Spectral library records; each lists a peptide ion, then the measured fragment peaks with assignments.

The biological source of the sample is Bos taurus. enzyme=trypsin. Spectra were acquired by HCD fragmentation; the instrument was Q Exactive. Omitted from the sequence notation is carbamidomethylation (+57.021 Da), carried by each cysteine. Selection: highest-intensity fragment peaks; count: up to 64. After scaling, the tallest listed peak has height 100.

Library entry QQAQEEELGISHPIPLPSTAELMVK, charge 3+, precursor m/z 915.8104
```
147.112, 19 [y1]
159.076, 14
173.128, 18
183.148, 21
185.164, 20
200.102, 20 [internal-QA]
239.113, 16 [b2-H2O]
240.098, 56 [b2-NH3]
257.124, 21 [b2]
258.107, 45
275.171, 28
303.978, 85
304.019, 25
311.134, 44 [b3-NH3]
328.161, 29 [b3]
373.137, 15
388.254, 27
433.170, 15
439.192, 18 [b4-NH3]
462.269, 17
490.303, 16 [y4]
506.771, 15
546.744, 20
566.770, 14
568.235, 21 [b5-NH3]
666.812, 20 [b12-H2O++]
689.247, 16
689.366, 31
711.889, 15
730.339, 22
771.883, 29 [b14-H2O++]
772.379, 34 [b14-NH3++]
775.351, 15
779.322, 17
854.412, 15
895.495, 49 [y17++]
904.143, 19
904.430, 23
907.432, 18
909.810, 99 [parent-H2O+++]
941.511, 25
952.044, 28 [y18++]
975.523, 38 [y9]
1016.555, 24 [y19++]
1027.432, 15
1033.458, 36
1056.526, 36
1081.086, 32 [y20++]
1081.569, 53
1127.557, 20
1132.529, 32
1136.577, 16 [y21-H2O++]
1145.601, 46 [y21++]
1175.566, 50
1185.660, 100 [y11]
1201.115, 21 [y22-NH3++]
1230.549, 21
1245.149, 39 [y23++]
1256.651, 81
1284.106, 20
1387.689, 19
1395.783, 51 [y13]
1396.809, 26
1811.109, 16
```
Probability: 0.99

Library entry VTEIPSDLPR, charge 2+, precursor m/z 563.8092
```
147.113, 14
167.081, 4
169.134, 10
171.112, 3
173.129, 9 [a2]
183.113, 18 [b2-H2O]
185.055, 3
185.092, 5
197.128, 12
199.108, 5
200.139, 5
201.123, 16 [b2]
213.086, 8
215.139, 7
218.150, 9
221.092, 8
227.103, 7
228.134, 4
231.097, 7
244.165, 5
268.129, 16
272.172, 5 [y2]
278.153, 16
286.140, 23
304.002, 5
312.155, 38 [b3-H2O]
324.155, 6
330.166, 18 [b3]
341.182, 5
342.688, 12 [y6++]
343.185, 3
344.182, 4 [internal-TEI]
351.203, 5
361.190, 8
371.172, 4
379.200, 27
385.255, 14 [y3]
389.185, 16
397.208, 9
399.172, 11
415.255, 4
417.180, 15
430.229, 16
431.195, 3
435.193, 7
448.220, 6
466.234, 14
476.217, 4
527.265, 10
545.275, 24
567.315, 28
568.325, 6
642.310, 9
684.368, 100 [y6]
787.321, 4
793.408, 21
795.395, 4
797.453, 11 [y7]
816.446, 4
900.421, 6
926.493, 18 [y8]
929.524, 9
1028.557, 4
1134.491, 4
```
Probability: 0.99

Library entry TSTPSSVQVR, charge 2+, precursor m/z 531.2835
```
147.113, 20
155.081, 8
156.065, 9
161.091, 7 [a2]
171.075, 15 [b2-H2O]
173.091, 8
175.119, 12 [y1]
182.129, 6
183.076, 11
183.112, 10
189.086, 5 [b2]
191.118, 20
198.123, 7
199.107, 6
200.103, 10
200.138, 7
201.087, 7
216.115, 32
219.113, 5
226.119, 21
234.145, 18
244.092, 5
262.140, 5 [a3]
272.124, 11 [b3-H2O]
297.119, 5
303.971, 8
304.014, 6
347.229, 8
386.720, 51 [y7++]
389.239, 5
397.711, 5
402.246, 9 [y3]
406.717, 10
413.707, 14
422.219, 89
428.237, 49 [y8-H2O++]
431.715, 5
437.245, 16 [y8++]
477.230, 10
501.315, 4 [y4]
521.765, 18
522.254, 38
547.278, 9
548.267, 6
588.345, 16 [y5]
590.314, 8
599.193, 5
618.321, 37
619.311, 16
657.362, 5 [y6-H2O]
675.378, 30 [y6]
690.359, 6
697.287, 4
701.345, 5
729.350, 7
746.371, 12
747.386, 12
761.402, 5
772.431, 100 [y7]
833.398, 8
843.435, 29
861.420, 10
862.414, 19
873.473, 14 [y8]
```
Probability: 0.99